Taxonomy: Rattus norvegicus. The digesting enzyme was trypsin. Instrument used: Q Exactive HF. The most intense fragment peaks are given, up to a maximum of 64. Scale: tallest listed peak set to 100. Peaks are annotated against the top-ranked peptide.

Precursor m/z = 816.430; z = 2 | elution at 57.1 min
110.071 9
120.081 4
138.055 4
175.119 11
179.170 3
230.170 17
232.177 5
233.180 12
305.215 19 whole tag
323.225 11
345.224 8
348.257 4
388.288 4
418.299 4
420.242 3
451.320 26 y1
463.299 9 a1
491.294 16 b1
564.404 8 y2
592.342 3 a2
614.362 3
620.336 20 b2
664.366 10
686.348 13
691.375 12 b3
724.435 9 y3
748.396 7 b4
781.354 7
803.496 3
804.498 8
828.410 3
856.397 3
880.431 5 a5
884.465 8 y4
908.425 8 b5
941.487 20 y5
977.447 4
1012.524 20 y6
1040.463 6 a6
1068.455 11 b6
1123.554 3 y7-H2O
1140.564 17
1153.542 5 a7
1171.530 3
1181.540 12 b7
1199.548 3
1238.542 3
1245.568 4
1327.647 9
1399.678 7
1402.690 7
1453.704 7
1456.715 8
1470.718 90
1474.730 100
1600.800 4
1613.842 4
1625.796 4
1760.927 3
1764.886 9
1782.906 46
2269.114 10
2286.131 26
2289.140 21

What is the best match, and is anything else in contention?
(+304.21)-WEAGC(+57.02)C(+57.02)LK(+304.21)
Reliability: almost certain, 99%